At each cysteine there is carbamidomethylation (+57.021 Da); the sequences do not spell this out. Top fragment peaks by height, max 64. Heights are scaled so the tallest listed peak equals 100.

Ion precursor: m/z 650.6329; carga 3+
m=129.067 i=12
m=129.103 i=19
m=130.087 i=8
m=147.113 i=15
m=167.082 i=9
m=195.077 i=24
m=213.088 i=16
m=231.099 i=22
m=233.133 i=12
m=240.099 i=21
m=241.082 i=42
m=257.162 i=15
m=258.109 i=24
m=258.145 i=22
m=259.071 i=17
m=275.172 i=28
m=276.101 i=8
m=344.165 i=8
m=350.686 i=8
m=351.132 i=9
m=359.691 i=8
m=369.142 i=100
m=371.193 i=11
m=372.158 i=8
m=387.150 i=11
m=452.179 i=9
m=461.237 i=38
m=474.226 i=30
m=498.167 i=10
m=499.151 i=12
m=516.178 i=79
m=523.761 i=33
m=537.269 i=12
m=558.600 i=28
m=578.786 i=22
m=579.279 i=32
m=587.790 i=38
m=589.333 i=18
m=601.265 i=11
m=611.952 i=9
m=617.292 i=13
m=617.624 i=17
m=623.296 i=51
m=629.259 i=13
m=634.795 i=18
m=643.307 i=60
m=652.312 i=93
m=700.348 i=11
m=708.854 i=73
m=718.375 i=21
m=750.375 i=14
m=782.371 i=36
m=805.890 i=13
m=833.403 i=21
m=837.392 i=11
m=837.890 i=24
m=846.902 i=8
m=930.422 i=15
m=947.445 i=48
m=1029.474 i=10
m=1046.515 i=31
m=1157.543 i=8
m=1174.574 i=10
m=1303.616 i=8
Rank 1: EEQM[+15.9949]IEQVNDEKGEQK [0.95]
PTMs: oxidation on M4 | Intensity explained: 77% | Bond coverage: 12 of 15 | Neutral mass: 1948.877 Da
Assigned peaks: 129.103 is y1-H2O, 130.087 is y1-NH3, 147.113 is y1, 231.099 is a2, 240.099 is internal-EQ-H2O, 241.082 is b2-H2O, 257.162 is y2-H2O, 258.109 is internal-EQ, 258.145 is y2-NH3, 275.172 is y2, 276.101 is internal-QM[+15.9949], 350.686 is y6-H2O 2+, 359.691 is y6 2+, 369.142 is b3-H2O, 371.193 is internal-IEQ, 387.150 is b3, 461.237 is y4, 474.226 is y8 2+, 516.178 is b4-H2O, 523.761 is y9 2+, 578.786 is y10-H2O 2+, 579.279 is y10-NH3 2+, 587.790 is y10 2+, 589.333 is y5, 629.259 is b5-H2O, 643.307 is y11-H2O 2+, 652.312 is y11 2+, 700.348 is y12-NH3 2+, 708.854 is y12 2+, 718.375 is y6, 750.375 is y13-CH4SO 2+, 782.371 is y13 2+, 833.403 is y7, 837.392 is y14-H2O 2+, 837.890 is y14-NH3 2+, 930.422 is y8-NH3, 947.445 is y8, 1046.515 is y9, 1157.543 is y10-NH3, 1174.574 is y10, 1303.616 is y11

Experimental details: This sample is of Homo sapiens origin. Fragmentation: HCD.